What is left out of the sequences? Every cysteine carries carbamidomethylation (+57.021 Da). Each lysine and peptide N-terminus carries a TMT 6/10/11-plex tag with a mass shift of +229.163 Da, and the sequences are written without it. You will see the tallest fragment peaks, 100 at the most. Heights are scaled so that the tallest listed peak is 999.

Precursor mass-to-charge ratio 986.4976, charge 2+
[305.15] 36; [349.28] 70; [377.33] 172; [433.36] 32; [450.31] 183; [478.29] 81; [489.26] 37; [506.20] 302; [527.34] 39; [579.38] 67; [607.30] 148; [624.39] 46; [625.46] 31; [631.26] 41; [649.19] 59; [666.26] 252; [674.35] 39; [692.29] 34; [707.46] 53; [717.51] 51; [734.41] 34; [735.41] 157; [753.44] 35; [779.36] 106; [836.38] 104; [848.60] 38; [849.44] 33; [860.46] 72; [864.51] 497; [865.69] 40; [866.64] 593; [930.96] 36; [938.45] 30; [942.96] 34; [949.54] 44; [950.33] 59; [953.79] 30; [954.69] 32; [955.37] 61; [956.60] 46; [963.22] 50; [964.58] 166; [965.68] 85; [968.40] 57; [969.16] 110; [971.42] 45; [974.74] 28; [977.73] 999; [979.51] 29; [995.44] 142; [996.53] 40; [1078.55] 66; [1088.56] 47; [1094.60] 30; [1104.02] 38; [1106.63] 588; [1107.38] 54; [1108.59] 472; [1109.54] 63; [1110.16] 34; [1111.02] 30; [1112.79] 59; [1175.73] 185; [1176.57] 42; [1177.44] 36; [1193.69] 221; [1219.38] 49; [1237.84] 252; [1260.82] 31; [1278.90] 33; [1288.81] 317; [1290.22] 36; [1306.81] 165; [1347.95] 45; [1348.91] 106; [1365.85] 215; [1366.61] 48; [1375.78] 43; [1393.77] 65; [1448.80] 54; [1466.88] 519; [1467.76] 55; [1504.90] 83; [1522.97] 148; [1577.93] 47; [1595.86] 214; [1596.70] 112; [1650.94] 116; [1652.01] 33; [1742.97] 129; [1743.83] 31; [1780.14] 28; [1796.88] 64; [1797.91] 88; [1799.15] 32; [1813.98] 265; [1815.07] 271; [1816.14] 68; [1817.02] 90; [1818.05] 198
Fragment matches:
ion	m/z
y3	450.31
y5	666.26
y6	779.36
y7	866.64
y8	995.44
y9	1108.59
y10	1237.84
y11	1365.85
y12	1466.88
y13	1595.86
b1	377.33
b2	506.20
b3	607.30
b4	735.41
b5	864.51
b7	1106.63
b8	1193.69
b9	1306.81
b10	1393.77
b11	1522.97
b12	1650.94
b13	1797.91
y2-NH3	305.15
y3-NH3	433.36
y7-H2O	848.60
y12-H2O	1448.80
y13-H2O	1577.93
b4-H2O	717.51
b7-H2O	1088.56
b8-H2O	1175.73
b9-H2O	1288.81
b10-H2O	1375.78
b11-H2O	1504.90
a1	349.28
a2	478.29
a4	707.46
a5	836.38
a6	949.54
b5 13C	865.69
y8 13C	996.53
y9 13C	1109.54
y12 13C	1467.76
y13 13C	1596.70
b12 13C	1652.01
Likeliest peptide: FETQELESISEQFR
Confidence: 99%
Mods: only the fixed ones
Chemical formula: C84[13C]4H135N20[15N]O30
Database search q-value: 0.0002
Source protein: Get3/AsnA (PAPYR_7990, A0ABQ8UBM9)
Species: Paratrimastix pyriformis
Precursor neutral mass: 1970.981 Da
Order not shown by the fragments: none

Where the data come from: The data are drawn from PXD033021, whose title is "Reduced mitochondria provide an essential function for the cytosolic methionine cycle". Sample from Paratrimastix pyriformis. Proteins were subjected to digestion with trypsin. Acquired on Orbitrap Fusion with CID. Fragments were measured at unit resolution, so match them within 0.5 m/z.